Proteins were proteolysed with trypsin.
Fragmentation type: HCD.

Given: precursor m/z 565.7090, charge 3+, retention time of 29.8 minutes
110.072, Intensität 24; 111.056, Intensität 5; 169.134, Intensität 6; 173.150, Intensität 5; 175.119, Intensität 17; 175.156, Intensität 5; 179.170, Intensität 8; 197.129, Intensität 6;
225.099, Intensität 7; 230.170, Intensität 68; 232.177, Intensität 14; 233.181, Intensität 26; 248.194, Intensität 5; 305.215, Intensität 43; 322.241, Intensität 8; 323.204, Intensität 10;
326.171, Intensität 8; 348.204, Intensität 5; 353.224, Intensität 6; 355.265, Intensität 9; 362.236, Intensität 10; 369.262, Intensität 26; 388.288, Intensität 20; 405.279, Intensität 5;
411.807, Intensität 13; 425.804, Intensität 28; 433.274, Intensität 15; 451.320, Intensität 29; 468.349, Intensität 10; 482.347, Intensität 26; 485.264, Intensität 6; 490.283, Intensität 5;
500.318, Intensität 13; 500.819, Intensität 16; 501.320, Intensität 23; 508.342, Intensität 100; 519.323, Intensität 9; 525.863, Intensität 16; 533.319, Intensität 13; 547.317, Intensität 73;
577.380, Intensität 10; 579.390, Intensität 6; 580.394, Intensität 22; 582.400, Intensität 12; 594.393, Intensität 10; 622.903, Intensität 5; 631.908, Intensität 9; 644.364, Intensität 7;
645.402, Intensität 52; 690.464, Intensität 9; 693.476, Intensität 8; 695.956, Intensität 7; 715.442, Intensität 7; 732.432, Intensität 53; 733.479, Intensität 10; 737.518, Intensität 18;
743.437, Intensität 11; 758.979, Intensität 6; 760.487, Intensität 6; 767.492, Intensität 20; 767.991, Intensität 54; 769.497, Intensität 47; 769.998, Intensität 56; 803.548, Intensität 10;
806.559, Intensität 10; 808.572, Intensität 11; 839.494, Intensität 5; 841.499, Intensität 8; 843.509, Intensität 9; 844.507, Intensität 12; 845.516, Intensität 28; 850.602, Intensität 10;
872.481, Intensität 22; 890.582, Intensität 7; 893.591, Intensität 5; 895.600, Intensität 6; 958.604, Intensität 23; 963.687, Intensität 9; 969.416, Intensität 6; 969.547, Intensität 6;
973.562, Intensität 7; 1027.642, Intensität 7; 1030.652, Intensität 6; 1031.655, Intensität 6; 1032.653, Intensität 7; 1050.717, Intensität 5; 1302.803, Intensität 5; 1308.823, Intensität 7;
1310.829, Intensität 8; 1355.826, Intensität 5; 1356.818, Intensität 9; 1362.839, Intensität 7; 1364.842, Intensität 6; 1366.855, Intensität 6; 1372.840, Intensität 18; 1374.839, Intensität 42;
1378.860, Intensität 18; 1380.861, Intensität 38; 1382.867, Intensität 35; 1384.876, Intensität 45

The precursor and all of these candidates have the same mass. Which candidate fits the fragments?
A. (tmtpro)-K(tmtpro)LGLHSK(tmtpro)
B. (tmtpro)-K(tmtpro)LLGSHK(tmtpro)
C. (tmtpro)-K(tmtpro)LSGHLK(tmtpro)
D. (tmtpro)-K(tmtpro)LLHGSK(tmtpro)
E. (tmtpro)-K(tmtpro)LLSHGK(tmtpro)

E
b and y ions with a match: 9 for A, 11 for B, 8 for C, 12 for D and 17 for E.

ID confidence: 0.99
Ion assignments: 451.32 (y1 +K(tmtpro)), 508.34 (y2 +G), 645.40 (y3 +H), 323.20 (y3^2), 732.43 (y4 +S), 845.52 (y5 +L), 958.60 (y6 +L), 737.52 (b1 +(tmtpro)-K(tmtpro)), 369.26 (b1^2), 850.60 (b2 +L), 425.80 (b2^2), 963.69 (b3 +L), 482.35 (b3^2), 1050.72 (b4 +S), 525.86 (b4^2), 594.39 (b5^2 +H), 622.90 (b6^2 +G), 110.07 (imm. H), 305.22 (tag ion)